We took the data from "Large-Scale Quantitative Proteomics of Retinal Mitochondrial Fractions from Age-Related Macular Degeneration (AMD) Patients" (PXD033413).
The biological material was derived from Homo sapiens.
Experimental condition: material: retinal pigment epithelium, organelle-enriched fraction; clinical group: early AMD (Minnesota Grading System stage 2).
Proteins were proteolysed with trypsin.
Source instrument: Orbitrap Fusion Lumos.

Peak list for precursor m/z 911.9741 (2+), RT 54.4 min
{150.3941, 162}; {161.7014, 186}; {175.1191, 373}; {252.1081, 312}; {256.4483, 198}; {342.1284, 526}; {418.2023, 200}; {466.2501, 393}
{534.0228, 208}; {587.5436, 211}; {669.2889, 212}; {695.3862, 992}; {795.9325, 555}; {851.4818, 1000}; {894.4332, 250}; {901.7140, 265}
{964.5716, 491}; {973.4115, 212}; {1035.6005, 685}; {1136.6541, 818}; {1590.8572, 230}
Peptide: MTPEDLTAIGVTKPGHR (prob. 99%)
PTMs: none
Elemental formula: C78H131N23O25S
Monoisotopic mass: 1821.9407 Da
Intensity explained: 74%
Observed mass: 1821.934 Da
Fragment annotation: 851.4818 is y8, 695.3862 is y6, 1136.6541 is y11, 1035.6005 is y10, 795.9325 is y15(2+), 342.1284 is int. PED, 964.5716 is y9, 466.2501 is y4, 175.1191 is y1, 1590.8572 is y15, 669.2889 is b6-H2O